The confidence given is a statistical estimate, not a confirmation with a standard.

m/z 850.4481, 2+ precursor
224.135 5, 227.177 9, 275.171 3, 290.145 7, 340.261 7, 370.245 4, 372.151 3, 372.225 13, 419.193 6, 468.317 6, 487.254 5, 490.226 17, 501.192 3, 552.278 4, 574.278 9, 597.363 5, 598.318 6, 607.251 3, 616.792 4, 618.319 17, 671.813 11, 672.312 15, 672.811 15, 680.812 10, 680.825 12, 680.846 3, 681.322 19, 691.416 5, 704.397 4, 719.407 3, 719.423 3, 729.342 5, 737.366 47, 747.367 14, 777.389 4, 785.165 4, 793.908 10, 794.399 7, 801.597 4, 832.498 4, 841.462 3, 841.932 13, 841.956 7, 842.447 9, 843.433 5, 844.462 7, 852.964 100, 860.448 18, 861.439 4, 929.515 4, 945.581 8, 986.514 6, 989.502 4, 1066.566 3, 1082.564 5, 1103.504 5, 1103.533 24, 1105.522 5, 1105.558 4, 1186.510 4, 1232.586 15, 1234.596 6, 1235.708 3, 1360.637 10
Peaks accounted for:
| m/z | ion |
|---|---|
| 737.366 | y12^2 |
| 1103.533 | y9 |
| 681.322 | y11^2 13C |
| 860.448 | y7 |
| 490.226 | y4 |
| 618.319 | y5 |
| 672.811 | y11-NH3^2 13C |
| 1232.586 | y10 |
| 672.312 | y11-NH3^2 |
| 747.367 | y6 |
| 841.932 | parent-NH3^2 |
| 680.825 | y11^2 |
| 671.813 | y11-H2O^2 |
| 793.908 | y13^2 |
| 1360.637 | y11 |
| 842.447 | y7-H2O |
| 227.177 | b2 |
| 290.145 | y2 |
| 340.261 | b3 |
| 468.317 | b4 |
| 419.193 | y3 |
| 597.363 | b5 |
| 729.342 | y6-H2O |
| 1082.564 | b9 |
| 843.433 | y7-NH3 |
| 616.792 | y10^2 |
| 989.502 | y8 |
| 552.278 | y9^2 |
| 372.151 | int QEN |
| 501.192 | int QENE |
Possible sequences:
  LLIQENELEKAEDR - near certain, 99%
Modified residues: none; Calculated monoisotopic mass: 1698.8788 Da; Mass error: +1.7 ppm; Explained intensity: 56%; Bond coverage: 12 of 13; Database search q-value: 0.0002; Order not fixed by the main ion series: D13-R14

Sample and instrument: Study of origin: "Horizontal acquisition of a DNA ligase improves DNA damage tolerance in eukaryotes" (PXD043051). Organism(s): Adineta vaga. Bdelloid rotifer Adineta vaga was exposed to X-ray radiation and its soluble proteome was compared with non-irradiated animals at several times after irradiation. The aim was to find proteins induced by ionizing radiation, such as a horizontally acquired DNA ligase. Sample conditions: material: whole animal soluble protein extract. The proteins had been digested by trypsin. Mass spectrometer used: timsTOF Pro.